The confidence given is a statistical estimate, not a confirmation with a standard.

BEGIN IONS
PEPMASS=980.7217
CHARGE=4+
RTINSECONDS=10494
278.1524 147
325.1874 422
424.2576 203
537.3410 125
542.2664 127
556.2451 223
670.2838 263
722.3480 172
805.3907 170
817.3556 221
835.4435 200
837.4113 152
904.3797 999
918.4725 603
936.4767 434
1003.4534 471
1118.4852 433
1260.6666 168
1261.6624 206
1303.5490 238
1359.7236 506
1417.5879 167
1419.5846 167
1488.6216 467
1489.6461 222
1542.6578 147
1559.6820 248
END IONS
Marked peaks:
* 904.3797 = y7
* 918.4725 = b9-H2O
* 1359.7236 = b13
* 1003.4534 = y8
* 1488.6216 = y13
* 936.4767 = b9
* 1118.4852 = y9
* 325.1874 = int PIN
* 670.2838 = y5
* 1559.6820 = y14
* 1303.5490 = y11
* 556.2451 = y4
* 817.3556 = y6
* 1261.6624 = b12 isotope
* 835.4435 = b8
* 722.3480 = b7
* 1260.6666 = b12
* 1417.5879 = y12
* 1542.6578 = y14-NH3
* 278.1524 = y2
* 537.3410 = int PINVI
Best candidate: VGASMYLLTPINVIVDAEEMTLAANGQDVSFNYDMK (highly likely, 90%)
PTMs: none
Precursor error: -3.9 ppm
Explained intensity: 87%
Backbone bonds with an ion: 16 of 35
Species: Streptococcus mutans
Residues whose order the peaks leave open: V1-L7, P10-N12, I14-L22, G26-Q27, Y33-D34, M35-K36

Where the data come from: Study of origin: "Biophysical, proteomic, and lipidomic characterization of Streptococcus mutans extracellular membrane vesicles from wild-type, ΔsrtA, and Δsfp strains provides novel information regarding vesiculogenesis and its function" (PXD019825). In terms of species, the sample is from Streptococcus mutans serotype C. Digestion protease: trypsin. Spectrometer: Q Exactive HF.